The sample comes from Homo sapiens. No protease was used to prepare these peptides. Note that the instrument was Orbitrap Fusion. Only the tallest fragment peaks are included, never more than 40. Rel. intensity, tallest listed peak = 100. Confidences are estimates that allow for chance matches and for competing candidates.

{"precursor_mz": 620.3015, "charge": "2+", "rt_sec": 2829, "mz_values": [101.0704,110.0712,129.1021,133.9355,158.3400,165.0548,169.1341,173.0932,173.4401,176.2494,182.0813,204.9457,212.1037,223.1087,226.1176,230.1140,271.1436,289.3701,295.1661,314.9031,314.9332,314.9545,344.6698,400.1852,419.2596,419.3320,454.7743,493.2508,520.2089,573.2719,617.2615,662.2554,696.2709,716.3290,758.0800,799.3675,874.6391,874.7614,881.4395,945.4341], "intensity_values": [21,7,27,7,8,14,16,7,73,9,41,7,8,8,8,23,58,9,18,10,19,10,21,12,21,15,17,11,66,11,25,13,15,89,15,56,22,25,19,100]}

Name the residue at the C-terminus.
Tyrosine, i.e. Y.

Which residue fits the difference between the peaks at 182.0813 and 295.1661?
Gap: 113.0848 | Match: leucine or isoleucine (L/I) | Residue mass: 113.0841

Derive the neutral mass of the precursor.
With 1.00728 as the proton mass, (m/z − 1.00728) × 2 = 1238.588 Da.

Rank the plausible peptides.
KEM(ox)DPVTQLY
Confidence: confident, 99%

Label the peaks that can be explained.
{"101.0704": "immonium Q", "182.0813": "y_1", "212.1037": "int TQ-18", "230.1140": "int TQ", "295.1661": "y_2", "400.1852": "b_7-18(2+)", "520.2089": "b_4", "617.2615": "b_5", "716.3290": "b_6", "799.3675": "b_7-18", "881.4395": "b_8-64", "945.4341": "b_8"}

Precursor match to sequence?
The computed m/z is 620.2999; the error is therefore +2.5 ppm.

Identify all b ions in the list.
b4, b5, b6 and b8.

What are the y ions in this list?
y1 and y2.